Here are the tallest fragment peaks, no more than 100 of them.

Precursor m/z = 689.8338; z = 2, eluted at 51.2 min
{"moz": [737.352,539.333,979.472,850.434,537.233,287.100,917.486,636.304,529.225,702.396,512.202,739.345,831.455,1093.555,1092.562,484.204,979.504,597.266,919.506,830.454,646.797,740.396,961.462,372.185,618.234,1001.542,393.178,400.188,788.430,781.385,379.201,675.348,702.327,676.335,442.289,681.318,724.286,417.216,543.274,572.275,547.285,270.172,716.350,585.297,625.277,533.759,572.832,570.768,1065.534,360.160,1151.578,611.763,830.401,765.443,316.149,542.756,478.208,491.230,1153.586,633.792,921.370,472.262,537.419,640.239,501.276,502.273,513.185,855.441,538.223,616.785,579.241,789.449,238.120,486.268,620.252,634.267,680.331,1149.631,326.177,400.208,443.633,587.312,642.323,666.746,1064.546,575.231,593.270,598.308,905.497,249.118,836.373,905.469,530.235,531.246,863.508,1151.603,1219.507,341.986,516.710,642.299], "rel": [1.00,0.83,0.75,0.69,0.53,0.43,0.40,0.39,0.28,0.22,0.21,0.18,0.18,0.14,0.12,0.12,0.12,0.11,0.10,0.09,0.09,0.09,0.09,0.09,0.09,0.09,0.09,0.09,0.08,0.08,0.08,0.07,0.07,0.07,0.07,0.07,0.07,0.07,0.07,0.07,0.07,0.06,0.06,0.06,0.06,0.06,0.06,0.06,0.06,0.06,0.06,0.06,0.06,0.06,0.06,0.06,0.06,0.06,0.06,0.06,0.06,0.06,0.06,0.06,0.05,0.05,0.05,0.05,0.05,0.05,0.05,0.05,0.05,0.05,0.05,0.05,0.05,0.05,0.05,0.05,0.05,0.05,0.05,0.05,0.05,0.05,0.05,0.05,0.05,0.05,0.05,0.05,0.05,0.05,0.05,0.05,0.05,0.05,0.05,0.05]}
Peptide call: DGNIEITVGSDMK
P(correct): 0.99
Modifications: none
Precursor error: +6.1 ppm
Explained intensity: 42%
Bond coverage: 7 of 12
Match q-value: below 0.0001
Taxon: Homo sapiens
Measured neutral mass: 1377.653 Da
Order not shown by the fragments: D1-N3, G9-S10, D11-K13
Identified fragments: y7 737.352; y9 979.472; y8 850.434; y5 537.233; b3 287.100; y6 636.304; b5 529.225; b5-NH3 512.202; y10 1092.562; y9-H2O 961.462; a4 372.185; y3 393.178; b4 400.188; parent-NH3²⁺ 681.318; b6-NH3 625.277; b6 642.299

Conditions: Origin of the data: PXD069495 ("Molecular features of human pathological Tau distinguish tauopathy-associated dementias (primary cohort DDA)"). The sample was taken from Homo sapiens. Recorded for this sample: material: cerebral cortex; clinical group: Alzheimer disease; extract: sarkosyl-insoluble fraction. Proteins were cut into peptides with trypsin. Spectra from timsTOF Pro.